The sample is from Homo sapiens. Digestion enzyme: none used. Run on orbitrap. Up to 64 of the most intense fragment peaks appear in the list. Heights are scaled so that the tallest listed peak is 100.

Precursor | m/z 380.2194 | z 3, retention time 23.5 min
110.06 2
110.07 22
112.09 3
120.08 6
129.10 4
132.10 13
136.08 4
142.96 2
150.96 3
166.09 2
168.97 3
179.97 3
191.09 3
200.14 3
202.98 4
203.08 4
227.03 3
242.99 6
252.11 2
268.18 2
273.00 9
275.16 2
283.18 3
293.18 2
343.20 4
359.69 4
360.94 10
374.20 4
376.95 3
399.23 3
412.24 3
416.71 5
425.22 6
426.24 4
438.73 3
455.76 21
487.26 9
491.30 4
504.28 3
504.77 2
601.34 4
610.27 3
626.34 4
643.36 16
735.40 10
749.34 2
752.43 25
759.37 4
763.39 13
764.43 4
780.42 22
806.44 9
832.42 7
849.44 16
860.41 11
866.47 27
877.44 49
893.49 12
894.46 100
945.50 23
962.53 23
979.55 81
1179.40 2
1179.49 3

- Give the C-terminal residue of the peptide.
  L/I, that is, leucine or isoleucine.

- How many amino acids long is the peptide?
  Peptide length = 9 residues.

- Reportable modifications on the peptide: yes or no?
  No, none.

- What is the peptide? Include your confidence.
  KRSDRHNLL (prob. 99%)

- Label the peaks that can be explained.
  110.07  imm H
112.09  imm R-NH3
132.10  y1
268.18  b2-NH3
438.73  b7-H2O++
487.26  b4
504.28  b8++
626.34  b5-NH3
643.36  b5
752.43  a6
763.39  b6-NH3
780.42  b6
866.47  a7
877.44  b7-NH3
894.46  b7

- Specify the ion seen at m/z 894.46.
  At m/z 894.46 the ion is b7, which denotes the first 7 residues (KRSDRHN), charge 1+.

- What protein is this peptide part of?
  Structural maintenance of chromosomes protein 1A (SMC1A, Q14683), residues 922 to 930.